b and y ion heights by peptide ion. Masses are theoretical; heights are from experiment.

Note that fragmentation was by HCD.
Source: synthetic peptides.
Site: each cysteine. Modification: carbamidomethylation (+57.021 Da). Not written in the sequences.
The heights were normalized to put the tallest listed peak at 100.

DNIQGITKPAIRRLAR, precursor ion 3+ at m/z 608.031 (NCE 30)
mz:175.119; relInt:5; assignment:y(1)+
mz:230.077; relInt:77; assignment:b(2)+
mz:246.156; relInt:1; assignment:y(2)+
mz:343.161; relInt:17; assignment:b(3)+
mz:359.240; relInt:1; assignment:y(3)+
mz:471.220; relInt:2; assignment:b(4)+
mz:476.812; relInt:6; assignment:y(8)++
mz:515.341; relInt:1; assignment:y(4)+
mz:528.241; relInt:3; assignment:b(5)+
mz:540.859; relInt:6; assignment:y(9)++
mz:591.383; relInt:28; assignment:y(10)++
mz:641.325; relInt:1; assignment:b(6)+
mz:647.925; relInt:13; assignment:y(11)++
mz:676.436; relInt:100; assignment:y(12)++
mz:740.465; relInt:83; assignment:y(13)++
mz:797.007; relInt:13; assignment:y(14)++

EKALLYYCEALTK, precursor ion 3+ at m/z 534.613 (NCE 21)
mz:147.113; relInt:3; assignment:y(1)+
mz:248.160; relInt:9; assignment:y(2)+
mz:361.181; relInt:26; assignment:y(6)++
mz:432.282; relInt:11; assignment:y(4)+
mz:441.242; relInt:5; assignment:b(7)++
mz:442.266; relInt:5; assignment:b(4)+
mz:442.713; relInt:53; assignment:y(7)++
mz:524.244; relInt:30; assignment:y(8)++
mz:555.350; relInt:19; assignment:b(5)+
mz:561.324; relInt:40; assignment:y(5)+
mz:580.786; relInt:3; assignment:y(9)++
mz:585.779; relInt:3; assignment:b(9)++
mz:718.413; relInt:45; assignment:b(6)+
mz:721.355; relInt:100; assignment:y(6)+
mz:881.477; relInt:11; assignment:b(7)+
mz:884.418; relInt:65; assignment:y(7)+
mz:1047.482; relInt:10; assignment:y(8)+

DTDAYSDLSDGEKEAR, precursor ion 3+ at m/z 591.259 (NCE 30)
mz:175.119; relInt:10; assignment:y(1)+
mz:217.082; relInt:36; assignment:b(2)+
mz:246.156; relInt:28; assignment:y(2)+
mz:332.109; relInt:38; assignment:b(3)+
mz:345.182; relInt:3; assignment:y(6)++
mz:375.199; relInt:9; assignment:y(3)+
mz:402.696; relInt:4; assignment:y(7)++
mz:403.146; relInt:17; assignment:b(4)+
mz:446.212; relInt:14; assignment:y(8)++
mz:502.754; relInt:26; assignment:y(9)++
mz:503.294; relInt:3; assignment:y(4)+
mz:560.267; relInt:21; assignment:y(10)++
mz:603.784; relInt:100; assignment:y(11)++
mz:685.315; relInt:87; assignment:y(12)++
mz:689.358; relInt:38; assignment:y(6)+
mz:720.834; relInt:37; assignment:y(13)++
mz:778.347; relInt:51; assignment:y(14)++
mz:804.385; relInt:25; assignment:y(7)+
mz:891.417; relInt:56; assignment:y(8)+
mz:1004.501; relInt:16; assignment:y(9)+
mz:1119.528; relInt:11; assignment:y(10)+
mz:1206.560; relInt:14; assignment:y(11)+

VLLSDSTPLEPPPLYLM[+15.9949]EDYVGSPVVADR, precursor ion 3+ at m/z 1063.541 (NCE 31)
mz:175.119; relInt:42; assignment:y(1)+
mz:213.160; relInt:49; assignment:b(2)+
mz:290.146; relInt:11; assignment:y(2)+
mz:326.244; relInt:13; assignment:b(3)+
mz:361.183; relInt:19; assignment:y(3)+
mz:460.251; relInt:18; assignment:y(4)+
mz:528.303; relInt:9; assignment:b(5)+
mz:615.335; relInt:9; assignment:b(6)+
mz:656.373; relInt:22; assignment:y(6)+
mz:716.383; relInt:11; assignment:b(7)+
mz:743.405; relInt:9; assignment:y(7)+
mz:800.426; relInt:85; assignment:y(8)+
mz:899.495; relInt:48; assignment:y(9)+
mz:970.477; relInt:14; assignment:y(17)++
mz:1019.004; relInt:40; assignment:y(18)++
mz:1055.562; relInt:17; assignment:b(10)+
mz:1062.558; relInt:47; assignment:y(10)+
mz:1067.530; relInt:100; assignment:y(19)++
mz:1177.585; relInt:19; assignment:y(11)+
mz:1306.627; relInt:27; assignment:y(12)+
mz:1453.663; relInt:10; assignment:y(13)+
mz:1729.810; relInt:11; assignment:y(15)+

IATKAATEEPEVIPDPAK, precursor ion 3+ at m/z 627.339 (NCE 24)
mz:147.113; relInt:1; assignment:y(1)+
mz:185.128; relInt:6; assignment:b(2)+
mz:264.145; relInt:1; assignment:y(5)++
mz:286.176; relInt:1; assignment:b(3)+
mz:315.203; relInt:13; assignment:y(3)+
mz:320.687; relInt:2; assignment:y(6)++
mz:370.221; relInt:1; assignment:y(7)++
mz:393.721; relInt:2; assignment:b(8)++
mz:414.271; relInt:1; assignment:b(4)+
mz:430.230; relInt:1; assignment:y(4)+
mz:458.243; relInt:9; assignment:b(9)++
mz:483.269; relInt:100; assignment:y(9)++
mz:485.308; relInt:1; assignment:b(5)+
mz:506.769; relInt:3; assignment:b(10)++
mz:527.282; relInt:36; assignment:y(5)+
mz:547.790; relInt:2; assignment:y(10)++
mz:556.345; relInt:3; assignment:b(6)+
mz:571.290; relInt:11; assignment:b(11)++
mz:612.311; relInt:2; assignment:y(11)++
mz:620.825; relInt:11; assignment:b(12)++
mz:640.366; relInt:19; assignment:y(6)+
mz:657.393; relInt:2; assignment:b(7)+
mz:677.367; relInt:2; assignment:b(13)++
mz:739.435; relInt:17; assignment:y(7)+
mz:786.436; relInt:8; assignment:b(8)+
mz:848.444; relInt:6; assignment:y(16)++
mz:868.477; relInt:6; assignment:y(8)+
mz:883.962; relInt:3; assignment:y(17)++
mz:915.478; relInt:41; assignment:b(9)+
mz:965.530; relInt:20; assignment:y(9)+
mz:1094.573; relInt:1; assignment:y(10)+
mz:1141.573; relInt:6; assignment:b(11)+
mz:1240.642; relInt:4; assignment:b(12)+

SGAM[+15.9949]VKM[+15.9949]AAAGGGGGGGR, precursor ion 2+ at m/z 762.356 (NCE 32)
mz:216.098; relInt:19; assignment:b(3)+
mz:363.133; relInt:98; assignment:b(4)+
mz:403.205; relInt:14; assignment:y(5)+
mz:462.202; relInt:56; assignment:b(5)+
mz:517.248; relInt:14; assignment:y(7)+
mz:531.759; relInt:40; assignment:y(13)++
mz:574.269; relInt:80; assignment:y(8)+
mz:581.293; relInt:16; assignment:y(14)++
mz:645.306; relInt:69; assignment:y(9)+
mz:654.811; relInt:16; assignment:y(15)++
mz:716.343; relInt:62; assignment:y(10)+
mz:737.332; relInt:19; assignment:b(7)+
mz:787.381; relInt:100; assignment:y(11)+
mz:934.416; relInt:86; assignment:y(12)+
mz:1062.511; relInt:67; assignment:y(13)+